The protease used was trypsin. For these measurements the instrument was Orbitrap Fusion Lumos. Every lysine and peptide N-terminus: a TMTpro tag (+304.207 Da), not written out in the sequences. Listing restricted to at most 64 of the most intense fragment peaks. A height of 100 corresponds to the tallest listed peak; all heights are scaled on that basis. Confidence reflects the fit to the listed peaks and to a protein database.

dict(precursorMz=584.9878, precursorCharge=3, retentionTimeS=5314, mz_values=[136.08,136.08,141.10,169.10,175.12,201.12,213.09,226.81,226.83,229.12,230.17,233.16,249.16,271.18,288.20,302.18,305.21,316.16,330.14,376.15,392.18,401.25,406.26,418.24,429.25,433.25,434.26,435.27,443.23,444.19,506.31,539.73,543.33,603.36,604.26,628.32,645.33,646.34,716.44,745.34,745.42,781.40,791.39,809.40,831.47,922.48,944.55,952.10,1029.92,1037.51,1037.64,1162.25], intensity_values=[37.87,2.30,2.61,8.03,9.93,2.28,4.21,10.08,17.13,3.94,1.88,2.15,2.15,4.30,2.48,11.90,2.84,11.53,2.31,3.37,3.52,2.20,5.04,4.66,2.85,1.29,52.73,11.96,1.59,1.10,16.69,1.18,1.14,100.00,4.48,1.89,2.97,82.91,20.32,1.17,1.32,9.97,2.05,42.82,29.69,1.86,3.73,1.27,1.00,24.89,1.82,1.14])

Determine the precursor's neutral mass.
1751.942 Da, from (m/z − 1.00728) × 3.

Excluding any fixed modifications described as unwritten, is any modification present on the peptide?
Negative.

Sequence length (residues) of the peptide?
A total of 12 residues.

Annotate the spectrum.
175.12 (y1), 288.20 (y2), 435.27 (y3), 506.31 (y4), 603.36 (y5), 302.18 (y5 2+), 716.44 (y6), 831.47 (y7), 944.55 (y8), 434.26 (b1), 646.34 (b3), 809.40 (b4), 922.48 (b5), 1037.51 (b6), 271.18 (y2-NH3), 418.24 (y3-NH3), 628.32 (b3-H2O), 791.39 (b4-H2O), 406.26 (a1), 781.40 (a4), 141.10 (internal-PA-CO), 169.10 (internal-PA), 201.12 (internal-LD-CO), 213.09 (internal-PD), 229.12 (internal-LD), 316.16 (internal-PAF), 376.15 (internal-PDY), 392.18 (internal-DYL), 429.25 (internal-IPAF), 604.26 (internal-PDYLD), 136.08 (Y immonium), 305.21 (whole tag)

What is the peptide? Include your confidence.
EPDYLDIPAFLR (confident, 99%)

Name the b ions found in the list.
b1, b3, b4, b5 and b6.